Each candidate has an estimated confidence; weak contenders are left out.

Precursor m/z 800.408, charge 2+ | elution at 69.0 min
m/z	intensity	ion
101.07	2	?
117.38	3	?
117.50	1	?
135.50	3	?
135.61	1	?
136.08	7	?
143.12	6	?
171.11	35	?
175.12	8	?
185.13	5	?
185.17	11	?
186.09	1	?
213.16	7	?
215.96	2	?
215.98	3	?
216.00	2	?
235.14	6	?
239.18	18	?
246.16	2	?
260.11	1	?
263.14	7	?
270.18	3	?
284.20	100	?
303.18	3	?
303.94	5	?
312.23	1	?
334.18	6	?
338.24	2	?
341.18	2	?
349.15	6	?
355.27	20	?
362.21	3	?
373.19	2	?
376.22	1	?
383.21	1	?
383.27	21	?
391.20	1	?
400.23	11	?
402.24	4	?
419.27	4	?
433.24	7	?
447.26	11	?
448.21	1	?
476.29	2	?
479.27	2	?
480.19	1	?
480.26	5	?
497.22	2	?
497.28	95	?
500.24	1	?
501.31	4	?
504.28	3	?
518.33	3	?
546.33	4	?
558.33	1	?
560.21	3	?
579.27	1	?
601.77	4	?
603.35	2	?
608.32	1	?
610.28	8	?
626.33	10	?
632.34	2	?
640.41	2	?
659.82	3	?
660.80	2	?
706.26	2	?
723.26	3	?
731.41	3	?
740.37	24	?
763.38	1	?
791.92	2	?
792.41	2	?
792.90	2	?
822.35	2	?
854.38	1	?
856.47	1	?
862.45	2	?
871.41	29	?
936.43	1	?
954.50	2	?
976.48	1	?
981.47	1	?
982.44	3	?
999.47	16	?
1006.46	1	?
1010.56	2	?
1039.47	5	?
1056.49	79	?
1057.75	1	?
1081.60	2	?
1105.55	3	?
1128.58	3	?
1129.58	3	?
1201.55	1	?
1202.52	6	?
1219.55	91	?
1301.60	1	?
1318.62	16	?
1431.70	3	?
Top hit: none found

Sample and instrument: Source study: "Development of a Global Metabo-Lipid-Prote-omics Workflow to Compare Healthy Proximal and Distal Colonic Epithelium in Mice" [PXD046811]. In terms of species, the sample is from Mus musculus. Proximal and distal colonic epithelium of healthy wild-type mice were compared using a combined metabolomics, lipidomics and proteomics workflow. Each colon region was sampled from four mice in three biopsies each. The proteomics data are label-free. Conditions of this sample: genotype: wild type; health: healthy. Digest: trypsin. Instrument: Q Exactive HF-X; fragmentation: HCD.